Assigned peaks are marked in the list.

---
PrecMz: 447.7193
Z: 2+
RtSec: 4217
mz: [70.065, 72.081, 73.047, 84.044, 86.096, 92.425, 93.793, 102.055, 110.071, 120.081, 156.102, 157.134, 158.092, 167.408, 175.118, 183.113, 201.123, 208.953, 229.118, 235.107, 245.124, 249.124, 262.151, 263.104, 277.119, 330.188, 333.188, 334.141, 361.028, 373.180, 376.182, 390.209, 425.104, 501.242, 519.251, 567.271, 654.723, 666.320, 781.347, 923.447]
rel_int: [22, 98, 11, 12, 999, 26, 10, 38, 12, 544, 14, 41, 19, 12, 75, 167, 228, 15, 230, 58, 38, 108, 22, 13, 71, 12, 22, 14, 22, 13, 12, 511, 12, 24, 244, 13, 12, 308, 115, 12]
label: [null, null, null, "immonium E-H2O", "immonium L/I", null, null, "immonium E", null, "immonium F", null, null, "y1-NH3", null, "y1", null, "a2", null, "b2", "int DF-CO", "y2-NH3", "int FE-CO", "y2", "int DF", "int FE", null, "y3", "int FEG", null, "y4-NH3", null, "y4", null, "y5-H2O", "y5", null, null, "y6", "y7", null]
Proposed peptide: LDFEGASR, probability 99%
Theoretical neutral mass: 893.4243 Da; Matched intensity: 88%; Bonds covered: 7 of 7; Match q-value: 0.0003; Precursor neutral mass: 893.424 Da; Residues the ladder does not order: none

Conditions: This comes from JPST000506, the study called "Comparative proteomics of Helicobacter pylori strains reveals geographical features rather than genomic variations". Sample conditions: organism: Helicobacter pylori. Proteins were subjected to digestion with trypsin.